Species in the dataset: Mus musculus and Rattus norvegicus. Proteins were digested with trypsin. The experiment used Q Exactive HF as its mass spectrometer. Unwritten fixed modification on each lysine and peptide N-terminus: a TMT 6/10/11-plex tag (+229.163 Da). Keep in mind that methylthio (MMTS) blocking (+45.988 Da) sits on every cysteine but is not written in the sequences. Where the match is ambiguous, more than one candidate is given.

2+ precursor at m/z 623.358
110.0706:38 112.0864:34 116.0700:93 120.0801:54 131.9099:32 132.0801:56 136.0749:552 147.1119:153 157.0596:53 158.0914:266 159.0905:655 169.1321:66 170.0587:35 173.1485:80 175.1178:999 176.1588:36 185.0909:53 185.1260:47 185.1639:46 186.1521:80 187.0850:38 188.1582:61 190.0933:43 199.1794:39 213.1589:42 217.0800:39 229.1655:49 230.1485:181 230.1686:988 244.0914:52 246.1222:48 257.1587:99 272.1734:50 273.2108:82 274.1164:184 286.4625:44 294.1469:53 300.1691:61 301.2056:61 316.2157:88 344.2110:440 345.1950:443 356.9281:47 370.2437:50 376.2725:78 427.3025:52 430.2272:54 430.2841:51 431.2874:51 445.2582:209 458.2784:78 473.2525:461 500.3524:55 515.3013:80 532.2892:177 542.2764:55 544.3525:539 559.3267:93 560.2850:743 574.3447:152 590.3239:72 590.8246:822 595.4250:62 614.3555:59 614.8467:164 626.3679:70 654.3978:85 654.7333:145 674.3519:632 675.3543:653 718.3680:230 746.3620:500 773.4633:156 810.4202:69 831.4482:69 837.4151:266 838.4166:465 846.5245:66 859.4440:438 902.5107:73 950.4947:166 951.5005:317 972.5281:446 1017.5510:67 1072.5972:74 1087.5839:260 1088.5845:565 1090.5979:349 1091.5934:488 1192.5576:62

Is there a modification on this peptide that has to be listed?
No, none to report.

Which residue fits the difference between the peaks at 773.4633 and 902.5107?
The residue matching the gap of 129.0474 is glutamate (E), residue mass 129.0426.

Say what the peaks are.
175.1178 = y1, 230.1686 = whole tag, 560.2850 = b3, 159.0905 = imm W, 746.3620 = b4, 473.2525 = b2, 972.5281 = b6, 344.2110 = b1, 859.4440 = b5, 158.0914 = y1-NH3, 718.3680 = a4, 445.2582 = a2, 532.2892 = a3, 614.8467 = p-NH3 2+, 773.4633 = y6, 257.1587 = y2-NH3, 316.2157 = a1, 902.5107 = y7, 831.4482 = a5, 614.3555 = p-H2O 2+, 500.3524 = y4, 542.2764 = b3-H2O, 370.2437 = y3-NH3, 112.0864 = imm R-NH3

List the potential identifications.
NESWILVR [0.99]

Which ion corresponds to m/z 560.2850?
m/z 560.2850: b3, the first 3 residues (NES), charge 1+.

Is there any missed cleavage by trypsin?
Missed sites: 0.

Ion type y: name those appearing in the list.
y1, y4, y6 and y7.